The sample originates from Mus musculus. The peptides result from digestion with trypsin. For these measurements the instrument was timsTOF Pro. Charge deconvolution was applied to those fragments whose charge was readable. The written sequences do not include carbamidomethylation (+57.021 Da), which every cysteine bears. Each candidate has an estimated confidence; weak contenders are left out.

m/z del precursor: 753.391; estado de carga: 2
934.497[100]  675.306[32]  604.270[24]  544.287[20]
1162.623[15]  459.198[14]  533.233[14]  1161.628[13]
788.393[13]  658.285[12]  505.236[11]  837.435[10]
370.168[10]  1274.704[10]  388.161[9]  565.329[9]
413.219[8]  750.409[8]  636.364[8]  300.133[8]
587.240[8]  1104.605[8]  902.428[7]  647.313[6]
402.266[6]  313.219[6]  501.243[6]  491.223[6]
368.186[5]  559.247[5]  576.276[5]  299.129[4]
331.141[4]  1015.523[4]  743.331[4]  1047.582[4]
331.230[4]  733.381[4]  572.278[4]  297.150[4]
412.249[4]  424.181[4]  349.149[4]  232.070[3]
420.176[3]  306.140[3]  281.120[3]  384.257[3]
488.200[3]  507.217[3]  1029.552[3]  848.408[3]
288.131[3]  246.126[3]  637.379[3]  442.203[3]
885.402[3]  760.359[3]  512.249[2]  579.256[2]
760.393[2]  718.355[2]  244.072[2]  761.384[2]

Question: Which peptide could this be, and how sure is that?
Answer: ACLGGLPSNAYAAIK 99%

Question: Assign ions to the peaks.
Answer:
m/z 232.070: b2
m/z 306.140: internal AYA
m/z 313.219: y3-H2O
m/z 331.141: internal CLG
m/z 331.230: y3
m/z 349.149: internal NAY
m/z 370.168: internal PSNA
m/z 384.257: y4-H2O
m/z 388.161: internal CLGG
m/z 402.266: y4
m/z 459.198: b5
m/z 533.233: internal PSNAY
m/z 544.287: y11-NH3^2
m/z 565.329: y5
m/z 572.278: b6
m/z 604.270: internal PSNAYA
m/z 636.364: y6
m/z 733.381: y7-NH3
m/z 750.409: y7
m/z 837.435: y8
m/z 934.497: y9
m/z 1029.552: y10-H2O
m/z 1047.582: y10
m/z 1104.605: y11
m/z 1161.628: y12
m/z 1162.623: y12 isotope
m/z 1274.704: y13

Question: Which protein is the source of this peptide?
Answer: Cathepsin F (Ctsf, Q9R013), residues 310 to 324.

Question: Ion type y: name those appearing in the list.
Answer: y3, y4, y5, y6, y7, y8, y9, y10, y11, y12 and y13.

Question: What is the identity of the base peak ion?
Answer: m/z 934.497 is y9: the last 9 residues (PSNAYAAIK), charge 1+.